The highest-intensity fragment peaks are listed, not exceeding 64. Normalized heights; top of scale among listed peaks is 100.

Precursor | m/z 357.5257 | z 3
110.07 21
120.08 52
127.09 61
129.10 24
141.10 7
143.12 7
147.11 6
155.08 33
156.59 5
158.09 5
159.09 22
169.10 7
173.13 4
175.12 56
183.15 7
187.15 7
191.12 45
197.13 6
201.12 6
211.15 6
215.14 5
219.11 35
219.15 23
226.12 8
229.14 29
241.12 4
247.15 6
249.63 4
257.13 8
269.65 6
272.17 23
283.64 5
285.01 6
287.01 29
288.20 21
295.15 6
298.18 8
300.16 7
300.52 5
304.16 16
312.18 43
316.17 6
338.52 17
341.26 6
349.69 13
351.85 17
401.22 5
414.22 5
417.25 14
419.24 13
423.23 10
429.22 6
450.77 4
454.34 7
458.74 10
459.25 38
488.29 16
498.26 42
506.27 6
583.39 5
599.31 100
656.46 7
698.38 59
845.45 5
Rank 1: GPAFVTWHR [0.99]
Molecular formula: C51H71N15O11 | Calculated mass: 1069.5457 Da | Error: +8.9 ppm | Source protein: L-dopachrome tautomerase (DCT, P40126) | Observed mass: 1069.555 Da
Annotated peaks:
110.07 H immonium
120.08 F immonium
127.09 a2
141.10 internal PA-CO
155.08 b2
156.59 y2(2+)
158.09 y1-NH3
159.09 W immonium
169.10 internal PA
173.13 internal VT-CO
175.12 y1
191.12 internal AF-CO
201.12 internal VT
219.11 internal AF
219.15 internal FV-CO
226.12 b3
241.12 y3-NH3(2+)
247.15 internal FV
249.63 y3(2+)
295.15 y2-NH3
300.16 y4(2+)
312.18 y2
316.17 internal PAF
338.52 y8(3+)
349.69 y5(2+)
351.85 precursor-NH3(3+)
414.22 y6-H2O(2+)
423.23 y6(2+)
458.74 y7(2+)
498.26 y3
599.31 y4
698.38 y5
845.45 y6

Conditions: Species sampled: Homo sapiens. The method of fragmentation was HCD.